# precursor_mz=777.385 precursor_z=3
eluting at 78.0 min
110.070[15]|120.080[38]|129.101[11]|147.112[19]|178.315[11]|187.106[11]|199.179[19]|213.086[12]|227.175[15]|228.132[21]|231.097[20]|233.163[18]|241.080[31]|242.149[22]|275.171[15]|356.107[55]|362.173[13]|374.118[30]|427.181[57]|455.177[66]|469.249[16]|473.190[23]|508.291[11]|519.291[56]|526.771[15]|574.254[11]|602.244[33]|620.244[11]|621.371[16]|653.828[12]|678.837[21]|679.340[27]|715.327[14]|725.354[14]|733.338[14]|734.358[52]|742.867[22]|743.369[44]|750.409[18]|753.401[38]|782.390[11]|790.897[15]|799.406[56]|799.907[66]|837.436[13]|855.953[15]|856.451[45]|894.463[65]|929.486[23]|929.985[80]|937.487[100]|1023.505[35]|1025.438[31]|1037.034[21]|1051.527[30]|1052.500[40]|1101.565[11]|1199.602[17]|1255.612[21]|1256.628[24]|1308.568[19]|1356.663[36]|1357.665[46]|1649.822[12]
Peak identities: 147.112 y1+ | 275.171 y3+ | 519.291 y5+ | 753.401 y7+ | 937.487 y9+ | 469.249 y9++ | 1051.527 y10+ | 1255.612 y12+ | 1356.663 y13+ | 678.837 y13++ | 742.867 y14++ | 799.406 y15++ | 855.953 y16++ | 929.486 y17++ | 374.118 b3+ | 473.190 b4+ | 733.338 b6+ | 129.101 y1-H2O+ | 734.358 y14-NH3++ | 790.897 y15-NH3++ | 241.080 b2-H2O+ | 356.107 b3-H2O+ | 455.177 b4-H2O+ | 602.244 b5-H2O+ | 715.327 b6-H2O+ | 231.097 a2+ | 199.179 int(II-CO) | 227.175 int(II) | 242.149 int(IQ) | 362.173 int(DVF) | 110.070 imm H | 120.080 imm F | 679.340 y13++ isotope | 799.907 y15++ isotope | 1357.665 y13+ isotope
Possible identities:
- EEDVFIIQTGFNPSPHPFGAK (very strong)
Modifications: none
Formula: C108H156N26O32
Monoisotopic mass: 2329.1379 Da
Matched intensity: 61%
Backbone bonds with an ion: 13 of 20
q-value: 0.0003
Measured neutral mass: 2329.133 Da

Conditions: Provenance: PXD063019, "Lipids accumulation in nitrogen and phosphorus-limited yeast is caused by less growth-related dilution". The study's record names Yarrowia lipolytica and Rhodotorula toruloides. Experimental condition: strain: IFO0880; material: cells; method: label-free data-dependent acquisition, Orbitrap Fusion Lumos. Digested with trypsin. Ion dissociation was performed by HCD.